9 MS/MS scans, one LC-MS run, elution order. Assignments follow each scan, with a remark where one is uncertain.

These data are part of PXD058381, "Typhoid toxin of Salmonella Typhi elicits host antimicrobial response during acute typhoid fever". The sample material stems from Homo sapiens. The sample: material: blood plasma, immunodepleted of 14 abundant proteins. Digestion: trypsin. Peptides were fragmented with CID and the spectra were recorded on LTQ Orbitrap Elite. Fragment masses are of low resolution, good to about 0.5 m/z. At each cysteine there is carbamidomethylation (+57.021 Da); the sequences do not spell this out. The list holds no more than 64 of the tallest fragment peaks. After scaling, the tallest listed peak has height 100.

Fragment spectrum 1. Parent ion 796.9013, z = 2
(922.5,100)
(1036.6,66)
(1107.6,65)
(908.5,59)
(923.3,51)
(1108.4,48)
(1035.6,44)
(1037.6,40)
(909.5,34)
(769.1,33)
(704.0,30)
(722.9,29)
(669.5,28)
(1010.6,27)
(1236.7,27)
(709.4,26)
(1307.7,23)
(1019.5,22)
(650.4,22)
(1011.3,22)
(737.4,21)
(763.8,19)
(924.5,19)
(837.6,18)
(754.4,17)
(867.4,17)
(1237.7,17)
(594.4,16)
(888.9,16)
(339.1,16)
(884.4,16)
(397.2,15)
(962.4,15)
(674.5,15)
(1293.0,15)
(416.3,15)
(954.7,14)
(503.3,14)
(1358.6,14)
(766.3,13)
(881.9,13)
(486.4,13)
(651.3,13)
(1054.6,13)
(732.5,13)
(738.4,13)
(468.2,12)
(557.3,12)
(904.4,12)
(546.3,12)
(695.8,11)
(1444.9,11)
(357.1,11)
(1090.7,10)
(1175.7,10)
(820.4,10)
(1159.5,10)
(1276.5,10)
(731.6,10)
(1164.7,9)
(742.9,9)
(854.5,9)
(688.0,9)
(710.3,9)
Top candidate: [+27.9949]-EKAEAQAQYSAAVAK
P(correct): 0.75
Next best: EK[+27.9949]AEAQAQYSAAVAK [0.10]
Peaks accounted for for the leading candidate:
(922.5,100) [?]
(1036.6,66) [y10+]
(1107.6,65) [y11+]
(908.5,59) [y9+]
(923.3,51) [?]
(1108.4,48) [?]
(1035.6,44) [?]
(1037.6,40) [y10+ isotope]
(909.5,34) [y9+ isotope]
(769.1,33) [?]
(704.0,30) [?]
(722.9,29) [?]
(669.5,28) [?]
(1010.6,27) [?]
(1236.7,27) [y12+]
(709.4,26) [y7+]
(1307.7,23) [y13+]
(1019.5,22) [?]
(650.4,22) [?]
(1011.3,22) [?]
(737.4,21) [?]
(763.8,19) [?]
(924.5,19) [?]
(837.6,18) [y8+]
(754.4,17) [?]
(867.4,17) [b8-NH3+]
(1237.7,17) [y12+ isotope]
(594.4,16) [?]
(888.9,16) [?]
(339.1,16) [?]
(884.4,16) [b8+]
(397.2,15) [?]
(962.4,15) [?]
(674.5,15) [?]
(1293.0,15) [?]
(416.3,15) [?]
(954.7,14) [?]
(503.3,14) [?]
(1358.6,14) [b13-NH3+]
(766.3,13) [?]
(881.9,13) [?]
(486.4,13) [b4+]
(651.3,13) [?]
(1054.6,13) [?]
(732.5,13) [?]
(738.4,13) [?]
(468.2,12) [b4-H2O+]
(557.3,12) [b5+]
(904.4,12) [?]
(546.3,12) [y6+]
(695.8,11) [?]
(1444.9,11) [?]
(357.1,11) [b3+]
(1090.7,10) [?]
(1175.7,10) [?]
(820.4,10) [y8-NH3+]
(1159.5,10) [?]
(1276.5,10) [b12+]
(731.6,10) [?]
(1164.7,9) [?]
(742.9,9) [?]
(854.5,9) [?]
(688.0,9) [?]
(710.3,9) [y7+ isotope]

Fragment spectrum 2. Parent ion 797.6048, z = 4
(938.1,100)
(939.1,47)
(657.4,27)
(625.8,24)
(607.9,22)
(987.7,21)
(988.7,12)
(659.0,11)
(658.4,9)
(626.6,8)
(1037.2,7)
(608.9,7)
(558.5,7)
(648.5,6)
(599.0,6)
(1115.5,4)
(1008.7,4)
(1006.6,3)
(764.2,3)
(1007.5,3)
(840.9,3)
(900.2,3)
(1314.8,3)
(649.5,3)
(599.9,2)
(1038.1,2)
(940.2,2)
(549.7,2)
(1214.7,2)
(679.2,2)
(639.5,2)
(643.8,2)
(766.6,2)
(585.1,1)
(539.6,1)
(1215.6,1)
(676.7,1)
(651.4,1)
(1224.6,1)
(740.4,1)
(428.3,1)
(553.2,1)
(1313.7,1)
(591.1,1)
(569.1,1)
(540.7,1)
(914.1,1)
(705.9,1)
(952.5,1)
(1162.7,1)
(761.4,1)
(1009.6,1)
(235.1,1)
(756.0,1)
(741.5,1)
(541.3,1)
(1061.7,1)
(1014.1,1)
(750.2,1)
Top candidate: HPYTGPSCSQVVPVCRPNPCQN[+0.9840]GATCSR
P(correct): 0.35
Next best: none in contention
Peaks accounted for:
(938.1,100) [y16++]
(939.1,47) [?]
(657.4,27) [b12++]
(625.8,24) [y16+++]
(607.9,22) [b11++]
(987.7,21) [y17++]
(988.7,12) [?]
(659.0,11) [y17+++]
(658.4,9) [?]
(626.6,8) [?]
(1037.2,7) [y18++]
(608.9,7) [?]
(558.5,7) [b10++]
(648.5,6) [?]
(599.0,6) [?]
(1115.5,4) [b10+]
(1008.7,4) [?]
(1006.6,3) [?]
(764.2,3) [?]
(1007.5,3) [?]
(840.9,3) [?]
(900.2,3) [?]
(1314.8,3) [?]
(649.5,3) [?]
(599.9,2) [?]
(1038.1,2) [?]
(940.2,2) [?]
(549.7,2) [?]
(1214.7,2) [b11+]
(679.2,2) [?]
(639.5,2) [?]
(643.8,2) [?]
(766.6,2) [?]
(585.1,1) [?]
(539.6,1) [?]
(1215.6,1) [b11+ isotope]
(676.7,1) [?]
(651.4,1) [?]
(1224.6,1) [?]
(740.4,1) [?]
(428.3,1) [?]
(553.2,1) [?]
(1313.7,1) [?]
(591.1,1) [?]
(569.1,1) [?]
(540.7,1) [?]
(914.1,1) [?]
(705.9,1) [?]
(952.5,1) [?]
(1162.7,1) [?]
(761.4,1) [?]
(1009.6,1) [?]
(235.1,1) [?]
(756.0,1) [?]
(741.5,1) [?]
(541.3,1) [?]
(1061.7,1) [?]
(1014.1,1) [?]
(750.2,1) [?]

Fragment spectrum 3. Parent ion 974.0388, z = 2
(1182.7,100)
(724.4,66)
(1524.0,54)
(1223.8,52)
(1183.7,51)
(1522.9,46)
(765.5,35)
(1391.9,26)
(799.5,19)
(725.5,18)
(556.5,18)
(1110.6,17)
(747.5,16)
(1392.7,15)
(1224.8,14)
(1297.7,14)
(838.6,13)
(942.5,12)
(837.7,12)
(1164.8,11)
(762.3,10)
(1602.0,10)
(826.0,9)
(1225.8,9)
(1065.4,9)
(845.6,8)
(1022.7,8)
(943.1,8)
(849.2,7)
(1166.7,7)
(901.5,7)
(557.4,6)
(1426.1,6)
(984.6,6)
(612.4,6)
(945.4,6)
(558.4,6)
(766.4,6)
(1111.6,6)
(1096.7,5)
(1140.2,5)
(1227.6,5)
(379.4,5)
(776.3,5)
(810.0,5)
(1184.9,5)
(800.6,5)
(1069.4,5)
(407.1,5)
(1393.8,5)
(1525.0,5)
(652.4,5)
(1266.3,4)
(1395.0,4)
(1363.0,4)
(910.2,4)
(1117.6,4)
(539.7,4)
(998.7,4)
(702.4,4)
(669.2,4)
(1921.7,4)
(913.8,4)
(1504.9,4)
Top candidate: AN[-17.0265]AGKPKDPTFIPAPIQAK
P(correct): 0.65
Next best: none in contention
Peaks accounted for:
(1182.7,100) [y11+]
(724.4,66) [y7+]
(1524.0,54) [y14+ isotope]
(1223.8,52) [b12+]
(1183.7,51) [y11+ isotope]
(1522.9,46) [y14+]
(765.5,35) [b8+]
(1391.9,26) [b14+]
(799.5,19) [?]
(725.5,18) [y7+ isotope]
(556.5,18) [y5+]
(1110.6,17) [b11+]
(747.5,16) [b8-H2O+]
(1392.7,15) [b14+ isotope]
(1224.8,14) [b12+ isotope]
(1297.7,14) [y12+]
(838.6,13) [?]
(942.5,12) [?]
(837.7,12) [y8+]
(1164.8,11) [y11-H2O+]
(762.3,10) [y14++]
(1602.0,10) [b16+]
(826.0,9) [y15++]
(1225.8,9) [?]
(1065.4,9) [?]
(845.6,8) [b9-NH3+ or y16-H2O++]
(1022.7,8) [?]
(943.1,8) [?]
(849.2,7) [?]
(1166.7,7) [?]
(901.5,7) [?]
(557.4,6) [y5+ isotope]
(1426.1,6) [y13+]
(984.6,6) [y9+]
(612.4,6) [?]
(945.4,6) [b10-H2O+]
(558.4,6) [?]
(766.4,6) [b8+ isotope]
(1111.6,6) [b11+ isotope]
(1096.7,5) [?]
(1140.2,5) [?]
(1227.6,5) [?]
(379.4,5) [?]
(776.3,5) [?]
(810.0,5) [?]
(1184.9,5) [?]
(800.6,5) [?]
(1069.4,5) [?]
(407.1,5) [b5-H2O+]
(1393.8,5) [?]
(1525.0,5) [?]
(652.4,5) [?]
(1266.3,4) [?]
(1395.0,4) [?]
(1363.0,4) [?]
(910.2,4) [?]
(1117.6,4) [?]
(539.7,4) [?]
(998.7,4) [?]
(702.4,4) [?]
(669.2,4) [?]
(1921.7,4) [?]
(913.8,4) [?]
(1504.9,4) [y14-H2O+]

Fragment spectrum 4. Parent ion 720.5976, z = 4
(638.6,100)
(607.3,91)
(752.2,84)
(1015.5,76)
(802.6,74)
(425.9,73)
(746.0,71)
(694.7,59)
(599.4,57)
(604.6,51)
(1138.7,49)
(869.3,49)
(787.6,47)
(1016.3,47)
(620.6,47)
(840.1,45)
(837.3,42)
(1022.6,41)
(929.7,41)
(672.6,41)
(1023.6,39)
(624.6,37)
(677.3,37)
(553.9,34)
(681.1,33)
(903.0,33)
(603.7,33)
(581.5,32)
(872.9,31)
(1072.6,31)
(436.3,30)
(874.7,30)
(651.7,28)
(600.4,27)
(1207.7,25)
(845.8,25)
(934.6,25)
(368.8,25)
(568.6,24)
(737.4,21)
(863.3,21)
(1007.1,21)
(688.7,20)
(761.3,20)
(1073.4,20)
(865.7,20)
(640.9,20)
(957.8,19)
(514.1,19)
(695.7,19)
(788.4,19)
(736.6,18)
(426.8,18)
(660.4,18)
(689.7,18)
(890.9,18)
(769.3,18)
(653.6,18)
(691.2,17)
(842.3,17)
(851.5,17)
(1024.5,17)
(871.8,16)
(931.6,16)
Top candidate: SSTSPDRIFFHLN[+0.9840]AVALGDGGHYTCR
P(correct): 0.80
Next best: SSTSPDRIFFHLNAVALGDGGHYTCR selected as M+1 [0.10]
Peaks accounted for for the leading candidate:
(638.6,100) [b11++]
(607.3,91) [?]
(752.2,84) [?]
(1015.5,76) [b19++]
(802.6,74) [?]
(425.9,73) [?]
(746.0,71) [?]
(694.7,59) [?]
(599.4,57) [y4+]
(604.6,51) [?]
(1138.7,49) [b10+]
(869.3,49) [?]
(787.6,47) [?]
(1016.3,47) [?]
(620.6,47) [?]
(840.1,45) [y22+++]
(837.3,42) [?]
(1022.6,41) [y9+]
(929.7,41) [b17++]
(672.6,41) [?]
(1023.6,39) [?]
(624.6,37) [?]
(677.3,37) [?]
(553.9,34) [?]
(681.1,33) [?]
(903.0,33) [?]
(603.7,33) [?]
(581.5,32) [?]
(872.9,31) [b16++]
(1072.6,31) [b21++]
(436.3,30) [y3+]
(874.7,30) [?]
(651.7,28) [?]
(600.4,27) [y4+ isotope]
(1207.7,25) [?]
(845.8,25) [?]
(934.6,25) [?]
(368.8,25) [y5++]
(568.6,24) [y10++]
(737.4,21) [?]
(863.3,21) [?]
(1007.1,21) [?]
(688.7,20) [?]
(761.3,20) [b22+++]
(1073.4,20) [?]
(865.7,20) [?]
(640.9,20) [?]
(957.8,19) [?]
(514.1,19) [?]
(695.7,19) [?]
(788.4,19) [?]
(736.6,18) [y5+]
(426.8,18) [?]
(660.4,18) [?]
(689.7,18) [?]
(890.9,18) [?]
(769.3,18) [y20+++]
(653.6,18) [y12++]
(691.2,17) [?]
(842.3,17) [?]
(851.5,17) [?]
(1024.5,17) [?]
(871.8,16) [y16++]
(931.6,16) [?]

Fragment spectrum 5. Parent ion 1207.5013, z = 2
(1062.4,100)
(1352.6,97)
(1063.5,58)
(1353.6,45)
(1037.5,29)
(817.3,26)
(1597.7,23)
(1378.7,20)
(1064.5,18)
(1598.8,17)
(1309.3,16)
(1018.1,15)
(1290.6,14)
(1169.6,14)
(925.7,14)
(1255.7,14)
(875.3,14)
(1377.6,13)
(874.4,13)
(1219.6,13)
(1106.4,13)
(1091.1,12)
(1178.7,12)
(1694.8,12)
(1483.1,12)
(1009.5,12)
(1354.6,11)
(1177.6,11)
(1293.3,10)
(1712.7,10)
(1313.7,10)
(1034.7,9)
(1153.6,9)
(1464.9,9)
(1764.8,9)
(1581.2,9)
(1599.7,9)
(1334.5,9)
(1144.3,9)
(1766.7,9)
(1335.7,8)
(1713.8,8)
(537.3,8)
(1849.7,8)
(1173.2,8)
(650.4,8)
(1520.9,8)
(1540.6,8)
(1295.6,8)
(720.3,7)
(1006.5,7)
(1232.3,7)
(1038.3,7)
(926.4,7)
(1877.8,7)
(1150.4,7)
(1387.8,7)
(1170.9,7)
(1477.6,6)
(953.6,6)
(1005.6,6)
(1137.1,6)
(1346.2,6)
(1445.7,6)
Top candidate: [+27.9949]-ATFGCHDGYSLDGPEEIECTK
P(correct): 0.80
Next best: none in contention
Peaks accounted for:
(1062.4,100) [y9+]
(1352.6,97) [b12+]
(1063.5,58) [y9+ isotope]
(1353.6,45) [b12+ isotope]
(1037.5,29) [b9+]
(817.3,26) [b7+]
(1597.7,23) [y14+]
(1378.7,20) [?]
(1064.5,18) [?]
(1598.8,17) [y14+ isotope]
(1309.3,16) [?]
(1018.1,15) [?]
(1290.6,14) [y11+]
(1169.6,14) [?]
(925.7,14) [y16++]
(1255.7,14) [?]
(875.3,14) [?]
(1377.6,13) [y12+]
(874.4,13) [b8+]
(1219.6,13) [?]
(1106.4,13) [b10-H2O+]
(1091.1,12) [?]
(1178.7,12) [?]
(1694.8,12) [?]
(1483.1,12) [?]
(1009.5,12) [?]
(1354.6,11) [?]
(1177.6,11) [y10+]
(1293.3,10) [?]
(1712.7,10) [y15+]
(1313.7,10) [?]
(1034.7,9) [?]
(1153.6,9) [?]
(1464.9,9) [?]
(1764.8,9) [b16+]
(1581.2,9) [?]
(1599.7,9) [?]
(1334.5,9) [b12-H2O+]
(1144.3,9) [?]
(1766.7,9) [?]
(1335.7,8) [b12-H2O+ isotope]
(1713.8,8) [y15+ isotope]
(537.3,8) [y4+]
(1849.7,8) [y16+]
(1173.2,8) [?]
(650.4,8) [y5+]
(1520.9,8) [?]
(1540.6,8) [y13+]
(1295.6,8) [?]
(720.3,7) [?]
(1006.5,7) [?]
(1232.3,7) [?]
(1038.3,7) [b9+ isotope]
(926.4,7) [?]
(1877.8,7) [b17+]
(1150.4,7) [?]
(1387.8,7) [?]
(1170.9,7) [?]
(1477.6,6) [?]
(953.6,6) [?]
(1005.6,6) [?]
(1137.1,6) [?]
(1346.2,6) [?]
(1445.7,6) [?]

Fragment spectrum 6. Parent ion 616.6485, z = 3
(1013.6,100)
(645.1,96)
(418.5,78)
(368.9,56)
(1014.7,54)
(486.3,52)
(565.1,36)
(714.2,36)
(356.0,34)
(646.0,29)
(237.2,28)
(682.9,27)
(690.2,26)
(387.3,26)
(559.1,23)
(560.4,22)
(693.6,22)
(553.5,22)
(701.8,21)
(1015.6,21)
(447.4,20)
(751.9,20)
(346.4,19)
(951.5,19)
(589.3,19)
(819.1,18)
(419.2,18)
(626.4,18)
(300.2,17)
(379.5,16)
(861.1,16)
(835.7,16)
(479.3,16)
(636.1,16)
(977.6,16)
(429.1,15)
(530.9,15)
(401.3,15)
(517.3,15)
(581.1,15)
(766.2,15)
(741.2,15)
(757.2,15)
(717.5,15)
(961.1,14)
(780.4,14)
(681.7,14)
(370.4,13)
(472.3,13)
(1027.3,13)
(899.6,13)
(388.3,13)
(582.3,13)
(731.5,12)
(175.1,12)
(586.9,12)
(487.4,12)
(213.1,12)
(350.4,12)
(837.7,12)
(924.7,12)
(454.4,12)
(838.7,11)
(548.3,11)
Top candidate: [+27.9949]-ECELPKIDVHLVPDR
P(correct): 0.80
Next best: none in contention
Peaks accounted for:
(1013.6,100) [b8+]
(645.1,96) [y11++]
(418.5,78) [y7++]
(368.9,56) [y6++]
(1014.7,54) [b8+ isotope]
(486.3,52) [y4+]
(565.1,36) [?]
(714.2,36) [?]
(356.0,34) [?]
(646.0,29) [?]
(237.2,28) [?]
(682.9,27) [?]
(690.2,26) [?]
(387.3,26) [y3+]
(559.1,23) [?]
(560.4,22) [b4+]
(693.6,22) [?]
(553.5,22) [?]
(701.8,21) [y12++]
(1015.6,21) [?]
(447.4,20) [?]
(751.9,20) [?]
(346.4,19) [?]
(951.5,19) [?]
(589.3,19) [?]
(819.1,18) [?]
(419.2,18) [a3+]
(626.4,18) [?]
(300.2,17) [b2-H2O+]
(379.5,16) [?]
(861.1,16) [?]
(835.7,16) [?]
(479.3,16) [?]
(636.1,16) [?]
(977.6,16) [?]
(429.1,15) [?]
(530.9,15) [?]
(401.3,15) [?]
(517.3,15) [?]
(581.1,15) [?]
(766.2,15) [y13++]
(741.2,15) [?]
(757.2,15) [?]
(717.5,15) [?]
(961.1,14) [?]
(780.4,14) [?]
(681.7,14) [?]
(370.4,13) [?]
(472.3,13) [?]
(1027.3,13) [?]
(899.6,13) [?]
(388.3,13) [?]
(582.3,13) [?]
(731.5,12) [b12++]
(175.1,12) [y1+]
(586.9,12) [?]
(487.4,12) [y4+ isotope]
(213.1,12) [?]
(350.4,12) [?]
(837.7,12) [?]
(924.7,12) [?]
(454.4,12) [?]
(838.7,11) [?]
(548.3,11) [?]

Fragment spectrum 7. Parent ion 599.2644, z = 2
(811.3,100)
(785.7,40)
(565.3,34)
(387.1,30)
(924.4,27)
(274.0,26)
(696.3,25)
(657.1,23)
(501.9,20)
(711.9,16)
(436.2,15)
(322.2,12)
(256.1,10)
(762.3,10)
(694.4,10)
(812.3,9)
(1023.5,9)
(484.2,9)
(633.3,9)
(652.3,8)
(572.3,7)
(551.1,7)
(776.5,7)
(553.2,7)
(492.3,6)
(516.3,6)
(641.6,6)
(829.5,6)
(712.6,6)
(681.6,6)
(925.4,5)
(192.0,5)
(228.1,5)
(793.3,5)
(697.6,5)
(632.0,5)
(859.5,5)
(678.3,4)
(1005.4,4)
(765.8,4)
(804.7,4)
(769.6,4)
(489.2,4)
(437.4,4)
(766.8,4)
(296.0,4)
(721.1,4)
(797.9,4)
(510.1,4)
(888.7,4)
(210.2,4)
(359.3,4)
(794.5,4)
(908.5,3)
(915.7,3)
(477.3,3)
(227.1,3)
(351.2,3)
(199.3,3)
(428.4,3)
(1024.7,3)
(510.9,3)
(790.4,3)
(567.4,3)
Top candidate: [+27.9949]-SSALDMENFR
P(correct): 0.85
Next best: none in contention
Modified residues: formylation on the N-terminus
Matched intensity: 54%
Peaks accounted for:
(811.3,100) [y6+]
(785.7,40) [?]
(565.3,34) [y4+]
(387.1,30) [b4+]
(924.4,27) [y7+]
(274.0,26) [b3+]
(696.3,25) [y5+]
(657.1,23) [?]
(501.9,20) [?]
(711.9,16) [?]
(436.2,15) [y3+]
(322.2,12) [y2+]
(256.1,10) [b3-H2O+]
(762.3,10) [b7+]
(694.4,10) [?]
(812.3,9) [y6+ isotope]
(1023.5,9) [b9+]
(484.2,9) [b5-H2O+]
(633.3,9) [b6+]
(652.3,8) [?]
(572.3,7) [?]
(551.1,7) [?]
(776.5,7) [?]
(553.2,7) [?]
(492.3,6) [?]
(516.3,6) [?]
(641.6,6) [?]
(829.5,6) [?]
(712.6,6) [?]
(681.6,6) [?]
(925.4,5) [y7+ isotope]
(192.0,5) [?]
(228.1,5) [?]
(793.3,5) [y6-H2O+]
(697.6,5) [?]
(632.0,5) [?]
(859.5,5) [?]
(678.3,4) [y5-H2O+]
(1005.4,4) [b9-H2O+]
(765.8,4) [?]
(804.7,4) [?]
(769.6,4) [?]
(489.2,4) [?]
(437.4,4) [?]
(766.8,4) [?]
(296.0,4) [?]
(721.1,4) [?]
(797.9,4) [?]
(510.1,4) [?]
(888.7,4) [?]
(210.2,4) [?]
(359.3,4) [?]
(794.5,4) [?]
(908.5,3) [?]
(915.7,3) [?]
(477.3,3) [?]
(227.1,3) [?]
(351.2,3) [?]
(199.3,3) [?]
(428.4,3) [?]
(1024.7,3) [?]
(510.9,3) [?]
(790.4,3) [?]
(567.4,3) [?]

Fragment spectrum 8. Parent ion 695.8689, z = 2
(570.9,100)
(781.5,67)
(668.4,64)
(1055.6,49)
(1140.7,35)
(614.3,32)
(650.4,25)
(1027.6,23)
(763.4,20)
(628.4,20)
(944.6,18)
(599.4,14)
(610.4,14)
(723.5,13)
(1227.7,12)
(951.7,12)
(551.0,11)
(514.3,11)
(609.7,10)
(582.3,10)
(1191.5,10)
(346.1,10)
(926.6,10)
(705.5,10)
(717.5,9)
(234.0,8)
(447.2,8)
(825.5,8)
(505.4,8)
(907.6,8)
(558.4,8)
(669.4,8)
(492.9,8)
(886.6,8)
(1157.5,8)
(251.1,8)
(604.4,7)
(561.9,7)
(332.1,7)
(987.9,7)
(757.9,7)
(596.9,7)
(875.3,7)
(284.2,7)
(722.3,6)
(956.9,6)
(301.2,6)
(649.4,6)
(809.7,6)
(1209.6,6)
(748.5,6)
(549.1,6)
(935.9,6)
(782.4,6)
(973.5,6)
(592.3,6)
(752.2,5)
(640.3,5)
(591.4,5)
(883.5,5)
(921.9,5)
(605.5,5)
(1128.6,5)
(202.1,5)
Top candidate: YSLT[-18.0106]YIYTGLSK
P(correct): 0.90
Next best: none in contention
Modified residues: dehydration on T4
Matched intensity: 63%
Peaks accounted for:
(570.9,100) [y10++]
(781.5,67) [y7+]
(668.4,64) [y6+]
(1055.6,49) [?]
(1140.7,35) [y10+]
(614.3,32) [y11++]
(650.4,25) [y6-H2O+]
(1027.6,23) [y9+]
(763.4,20) [y7-H2O+]
(628.4,20) [?]
(944.6,18) [y8+]
(599.4,14) [?]
(610.4,14) [b5+]
(723.5,13) [b6+]
(1227.7,12) [y11+]
(951.7,12) [?]
(551.0,11) [?]
(514.3,11) [y9++]
(609.7,10) [?]
(582.3,10) [a5+]
(1191.5,10) [?]
(346.1,10) [b3-H2O+]
(926.6,10) [y8-H2O+]
(705.5,10) [b6-H2O+]
(717.5,9) [?]
(234.0,8) [?]
(447.2,8) [b4+]
(825.5,8) [?]
(505.4,8) [y5+]
(907.6,8) [?]
(558.4,8) [?]
(669.4,8) [y6+ isotope]
(492.9,8) [?]
(886.6,8) [b7+]
(1157.5,8) [b10+]
(251.1,8) [b2+]
(604.4,7) [?]
(561.9,7) [y10-H2O++]
(332.1,7) [?]
(987.9,7) [?]
(757.9,7) [?]
(596.9,7) [?]
(875.3,7) [?]
(284.2,7) [?]
(722.3,6) [?]
(956.9,6) [?]
(301.2,6) [?]
(649.4,6) [?]
(809.7,6) [?]
(1209.6,6) [y11-H2O+]
(748.5,6) [?]
(549.1,6) [?]
(935.9,6) [?]
(782.4,6) [y7+ isotope]
(973.5,6) [?]
(592.3,6) [b5-H2O+]
(752.2,5) [?]
(640.3,5) [?]
(591.4,5) [?]
(883.5,5) [?]
(921.9,5) [?]
(605.5,5) [?]
(1128.6,5) [?]
(202.1,5) [?]

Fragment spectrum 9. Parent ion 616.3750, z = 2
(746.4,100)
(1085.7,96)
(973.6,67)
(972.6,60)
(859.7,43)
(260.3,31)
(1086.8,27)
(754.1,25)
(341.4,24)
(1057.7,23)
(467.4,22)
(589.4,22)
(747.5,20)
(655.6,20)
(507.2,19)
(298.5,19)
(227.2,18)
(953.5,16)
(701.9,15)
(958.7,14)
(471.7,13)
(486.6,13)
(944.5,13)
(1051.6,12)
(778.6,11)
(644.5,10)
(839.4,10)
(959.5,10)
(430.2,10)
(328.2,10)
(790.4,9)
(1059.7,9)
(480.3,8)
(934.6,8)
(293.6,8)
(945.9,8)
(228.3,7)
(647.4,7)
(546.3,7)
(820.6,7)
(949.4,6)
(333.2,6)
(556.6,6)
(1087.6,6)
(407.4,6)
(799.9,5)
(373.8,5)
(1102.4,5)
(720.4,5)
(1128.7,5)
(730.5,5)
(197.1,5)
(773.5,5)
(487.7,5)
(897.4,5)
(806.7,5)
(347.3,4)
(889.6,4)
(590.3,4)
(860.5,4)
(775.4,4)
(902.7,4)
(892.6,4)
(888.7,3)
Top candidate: [+27.9949]-RLGVYELLLK
P(correct): 0.60
Next best: none in contention
Peaks accounted for:
(746.4,100) [b6+]
(1085.7,96) [b9+]
(973.6,67) [?]
(972.6,60) [b8+]
(859.7,43) [b7+]
(260.3,31) [y2+]
(1086.8,27) [b9+ isotope]
(754.1,25) [?]
(341.4,24) [?]
(1057.7,23) [a9+]
(467.4,22) [?]
(589.4,22) [?]
(747.5,20) [b6+ isotope]
(655.6,20) [?]
(507.2,19) [?]
(298.5,19) [b2+]
(227.2,18) [?]
(953.5,16) [?]
(701.9,15) [?]
(958.7,14) [?]
(471.7,13) [?]
(486.6,13) [y4+]
(944.5,13) [?]
(1051.6,12) [?]
(778.6,11) [y6+]
(644.5,10) [?]
(839.4,10) [?]
(959.5,10) [?]
(430.2,10) [?]
(328.2,10) [?]
(790.4,9) [?]
(1059.7,9) [?]
(480.3,8) [?]
(934.6,8) [y8+]
(293.6,8) [?]
(945.9,8) [?]
(228.3,7) [?]
(647.4,7) [?]
(546.3,7) [?]
(820.6,7) [?]
(949.4,6) [?]
(333.2,6) [?]
(556.6,6) [?]
(1087.6,6) [?]
(407.4,6) [?]
(799.9,5) [?]
(373.8,5) [?]
(1102.4,5) [?]
(720.4,5) [?]
(1128.7,5) [?]
(730.5,5) [?]
(197.1,5) [?]
(773.5,5) [?]
(487.7,5) [y4+ isotope]
(897.4,5) [?]
(806.7,5) [?]
(347.3,4) [?]
(889.6,4) [?]
(590.3,4) [?]
(860.5,4) [?]
(775.4,4) [?]
(902.7,4) [?]
(892.6,4) [?]
(888.7,3) [?]